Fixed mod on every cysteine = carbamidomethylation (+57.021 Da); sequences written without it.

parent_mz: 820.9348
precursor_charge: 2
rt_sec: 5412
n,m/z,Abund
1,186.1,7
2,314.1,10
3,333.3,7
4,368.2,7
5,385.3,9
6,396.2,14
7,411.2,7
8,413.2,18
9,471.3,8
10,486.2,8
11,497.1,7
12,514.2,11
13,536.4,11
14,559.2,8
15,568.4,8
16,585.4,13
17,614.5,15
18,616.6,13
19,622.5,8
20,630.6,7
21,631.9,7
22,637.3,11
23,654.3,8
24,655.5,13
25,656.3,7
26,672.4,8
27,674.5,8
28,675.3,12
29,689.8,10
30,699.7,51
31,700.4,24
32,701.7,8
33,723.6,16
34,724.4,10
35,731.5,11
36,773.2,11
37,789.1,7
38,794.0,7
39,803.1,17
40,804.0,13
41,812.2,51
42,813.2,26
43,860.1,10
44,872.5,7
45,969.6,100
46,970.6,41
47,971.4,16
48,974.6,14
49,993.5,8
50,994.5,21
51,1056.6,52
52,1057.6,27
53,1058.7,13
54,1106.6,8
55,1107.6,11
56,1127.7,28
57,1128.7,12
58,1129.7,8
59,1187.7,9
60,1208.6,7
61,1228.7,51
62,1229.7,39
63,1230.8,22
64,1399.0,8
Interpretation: ANAGVTASPPTDLIWK [99%]
Error: -1.2 ppm
Share of listed intensity explained: 52%
Backbone bonds with an ion: 9 of 15
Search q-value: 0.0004
Species: Homo sapiens
Precursor neutral mass: 1639.855 Da
Order taken from the database: A1-N2, A3-G4, P10-T11, D12-I14, W15-K16
Peak assignments:
y(2): 333.3
y(5): 674.5
y(7): 872.5
y(8): 969.6
y(9): 1056.6
y(10): 1127.7
y(11): 1228.7
b(2): 186.1
b(4): 314.1
b(5): 413.2
b(6): 514.2
b(7): 585.4
b(8): 672.4
b(5)-NH3: 396.2
b(6)-NH3: 497.1
b(7)-NH3: 568.4
b(8)-H2O: 654.3
a(5): 385.3
a(6): 486.2
parent-H2O(2+): 812.2
y(8) M+1: 970.6
y(9) M+1: 1057.6
y(10) M+1: 1128.7
y(11) M+1: 1229.7

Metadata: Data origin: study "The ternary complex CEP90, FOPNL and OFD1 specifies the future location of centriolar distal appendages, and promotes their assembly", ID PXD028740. Organism(s): Homo sapiens. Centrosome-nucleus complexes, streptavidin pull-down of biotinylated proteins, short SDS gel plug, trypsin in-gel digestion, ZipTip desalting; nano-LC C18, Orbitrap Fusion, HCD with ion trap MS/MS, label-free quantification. Sample conditions: strain: HEK293 Flp-In T-REx; material: centrosome-nucleus complexes; extract: streptavidin pull-down (BioID). The proteins had been digested by trypsin. MS2 spectra: CID, acquired on Orbitrap Fusion. Fragments were measured at unit resolution, so match them within 0.5 m/z.